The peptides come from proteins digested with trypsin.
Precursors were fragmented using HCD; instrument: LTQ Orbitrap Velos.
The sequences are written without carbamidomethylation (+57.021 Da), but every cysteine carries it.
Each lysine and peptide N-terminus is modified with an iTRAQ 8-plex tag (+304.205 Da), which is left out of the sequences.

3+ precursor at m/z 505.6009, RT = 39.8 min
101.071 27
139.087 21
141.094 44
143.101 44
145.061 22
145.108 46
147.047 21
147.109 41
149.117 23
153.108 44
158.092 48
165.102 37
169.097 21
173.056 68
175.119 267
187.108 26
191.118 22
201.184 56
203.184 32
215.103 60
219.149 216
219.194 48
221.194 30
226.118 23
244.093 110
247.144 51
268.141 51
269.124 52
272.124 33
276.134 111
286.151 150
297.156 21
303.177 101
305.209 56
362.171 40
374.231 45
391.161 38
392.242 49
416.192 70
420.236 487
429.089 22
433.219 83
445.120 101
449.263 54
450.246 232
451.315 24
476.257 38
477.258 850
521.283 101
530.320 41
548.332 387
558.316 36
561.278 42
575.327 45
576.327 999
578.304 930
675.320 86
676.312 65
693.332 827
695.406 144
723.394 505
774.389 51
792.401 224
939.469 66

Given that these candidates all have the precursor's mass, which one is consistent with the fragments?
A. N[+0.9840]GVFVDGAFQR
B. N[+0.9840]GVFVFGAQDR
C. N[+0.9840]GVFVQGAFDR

The answer is A, N[+0.9840]GVFVDGAFQR. Matching the b and y ions to the spectrum gives 12 for A, 8 for B and 8 for C.

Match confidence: firm, 99%
Annotation:
y1 +R 175.119
y2 +Q 303.177
y3 +F 450.246
y4 +A 521.283
y5 +G 578.304
y6 +D 693.332
y7 +V 792.401
y8 +F 939.469
b1 +N[+0.9840] 420.236
b2 +G 477.258
b3 +V 576.327
b4 +F 723.394
y1-NH3 158.092
y2-NH3 286.151
y3-NH3 433.219
y5-NH3 561.278
y6-H2O 675.320
y6-NH3 676.312
y7-H2O 774.389
b3-H2O 558.316
a1 392.242
a2 449.263
a3 548.332
a4 695.406
internal-DG-CO 145.061
internal-DG 173.056
internal-VD-CO 187.108
internal-VD 215.103
internal-VF-CO 219.149
internal-DGA 244.093
internal-VF 247.144
internal-VDG 272.124
internal-FQ 276.134
internal-FVD 362.171
internal-DGAF 391.161
imm(Q) 101.071
whole tag 305.209